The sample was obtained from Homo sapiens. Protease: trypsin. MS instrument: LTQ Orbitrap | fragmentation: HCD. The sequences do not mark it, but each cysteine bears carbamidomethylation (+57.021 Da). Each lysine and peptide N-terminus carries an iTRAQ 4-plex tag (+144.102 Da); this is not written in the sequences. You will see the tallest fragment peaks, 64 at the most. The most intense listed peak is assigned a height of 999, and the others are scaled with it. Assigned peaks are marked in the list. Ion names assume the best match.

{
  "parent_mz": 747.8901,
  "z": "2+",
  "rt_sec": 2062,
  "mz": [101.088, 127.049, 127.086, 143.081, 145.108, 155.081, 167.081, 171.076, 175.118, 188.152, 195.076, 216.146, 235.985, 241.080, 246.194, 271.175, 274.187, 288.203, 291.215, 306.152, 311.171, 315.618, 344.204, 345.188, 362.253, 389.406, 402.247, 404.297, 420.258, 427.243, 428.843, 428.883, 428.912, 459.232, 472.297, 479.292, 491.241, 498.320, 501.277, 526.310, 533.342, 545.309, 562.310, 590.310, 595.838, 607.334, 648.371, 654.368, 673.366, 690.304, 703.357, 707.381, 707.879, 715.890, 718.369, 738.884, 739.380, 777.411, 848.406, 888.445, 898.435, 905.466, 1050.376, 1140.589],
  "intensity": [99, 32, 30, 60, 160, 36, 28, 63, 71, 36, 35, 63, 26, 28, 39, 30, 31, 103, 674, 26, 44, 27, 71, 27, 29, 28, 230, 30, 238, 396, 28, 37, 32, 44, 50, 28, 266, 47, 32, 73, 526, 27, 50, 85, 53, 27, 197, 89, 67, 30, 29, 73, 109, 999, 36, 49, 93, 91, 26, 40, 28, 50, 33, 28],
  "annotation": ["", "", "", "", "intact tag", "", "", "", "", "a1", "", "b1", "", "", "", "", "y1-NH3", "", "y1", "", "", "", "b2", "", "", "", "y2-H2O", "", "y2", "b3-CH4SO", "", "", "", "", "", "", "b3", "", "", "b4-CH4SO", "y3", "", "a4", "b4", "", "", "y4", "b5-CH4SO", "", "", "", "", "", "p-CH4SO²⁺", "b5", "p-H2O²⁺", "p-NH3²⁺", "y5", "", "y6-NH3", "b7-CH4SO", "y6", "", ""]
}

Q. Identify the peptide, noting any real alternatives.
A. AQM(ox)VQEDLEK (high, 99%)